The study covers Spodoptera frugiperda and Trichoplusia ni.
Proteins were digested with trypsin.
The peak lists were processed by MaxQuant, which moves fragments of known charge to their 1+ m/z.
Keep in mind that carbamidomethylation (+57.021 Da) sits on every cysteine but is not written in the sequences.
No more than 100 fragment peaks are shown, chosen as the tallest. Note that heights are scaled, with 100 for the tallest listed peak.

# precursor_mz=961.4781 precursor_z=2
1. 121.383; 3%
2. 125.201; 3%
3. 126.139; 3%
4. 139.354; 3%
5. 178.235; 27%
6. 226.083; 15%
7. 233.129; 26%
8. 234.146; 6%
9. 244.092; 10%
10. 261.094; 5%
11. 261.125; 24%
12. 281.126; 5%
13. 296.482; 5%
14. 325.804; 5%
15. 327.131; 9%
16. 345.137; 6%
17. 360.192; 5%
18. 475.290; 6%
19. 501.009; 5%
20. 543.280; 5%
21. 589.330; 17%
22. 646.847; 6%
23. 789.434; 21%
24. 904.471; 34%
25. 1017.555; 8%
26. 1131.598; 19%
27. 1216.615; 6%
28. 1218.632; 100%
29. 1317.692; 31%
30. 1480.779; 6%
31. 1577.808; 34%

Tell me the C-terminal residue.
It is lysine (K).

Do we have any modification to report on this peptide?
No.

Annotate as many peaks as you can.
y2 (234.15); y4 (475.29); y5 (589.33); y7 (789.43); y8 (904.47); y9 (1017.56); y10 (1131.60); y11 (1218.63); y12 (1317.69); y13 (1480.78); y14 (1577.81); b2 (244.09); b3 (345.14); b2-H2O (226.08); b3-H2O (327.13); PY-CO internal (233.13); PY internal (261.13); PYV internal (360.19)

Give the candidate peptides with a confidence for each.
1) ENTPYVSNIDSLNLQSK, 99%